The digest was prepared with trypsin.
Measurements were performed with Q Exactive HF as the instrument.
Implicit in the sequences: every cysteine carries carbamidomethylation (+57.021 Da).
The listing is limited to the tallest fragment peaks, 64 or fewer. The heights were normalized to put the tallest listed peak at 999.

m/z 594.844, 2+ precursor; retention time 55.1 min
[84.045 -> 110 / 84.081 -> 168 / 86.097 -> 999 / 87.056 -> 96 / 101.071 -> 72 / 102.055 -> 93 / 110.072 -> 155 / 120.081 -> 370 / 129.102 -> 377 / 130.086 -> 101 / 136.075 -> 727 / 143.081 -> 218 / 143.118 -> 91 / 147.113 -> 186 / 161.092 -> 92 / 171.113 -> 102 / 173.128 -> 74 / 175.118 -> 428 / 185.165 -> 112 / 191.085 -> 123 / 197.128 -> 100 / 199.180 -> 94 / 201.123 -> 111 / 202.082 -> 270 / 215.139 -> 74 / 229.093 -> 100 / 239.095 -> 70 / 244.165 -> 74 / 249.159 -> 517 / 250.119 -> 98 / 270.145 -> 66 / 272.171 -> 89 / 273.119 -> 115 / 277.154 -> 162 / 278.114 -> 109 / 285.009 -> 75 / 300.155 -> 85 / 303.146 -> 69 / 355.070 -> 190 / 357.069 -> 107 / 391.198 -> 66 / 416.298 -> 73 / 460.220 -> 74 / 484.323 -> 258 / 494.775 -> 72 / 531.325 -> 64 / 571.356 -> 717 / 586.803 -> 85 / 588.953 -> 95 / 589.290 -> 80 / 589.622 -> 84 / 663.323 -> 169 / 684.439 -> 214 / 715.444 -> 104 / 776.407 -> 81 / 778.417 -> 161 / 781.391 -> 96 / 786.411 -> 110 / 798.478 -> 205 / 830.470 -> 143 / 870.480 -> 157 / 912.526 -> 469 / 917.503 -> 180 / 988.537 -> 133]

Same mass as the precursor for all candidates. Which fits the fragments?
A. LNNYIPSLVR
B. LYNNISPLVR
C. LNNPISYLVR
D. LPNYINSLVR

B, i.e. LYNNISPLVR.

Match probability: 0.90
Peak identities: 175.118 is y1 | 484.323 is y4 | 571.356 is y5 | 684.439 is y6 | 798.478 is y7 | 912.526 is y8 | 277.154 is b2 | 391.198 is b3 | 249.159 is a2 | 173.128 is int. IS-28 | 201.123 is int. IS | 229.093 is int. NN | 250.119 is int. YN-28 | 278.114 is int. YN | 86.097 is Imm-L/I | 87.056 is Imm-N | 136.075 is Imm-Y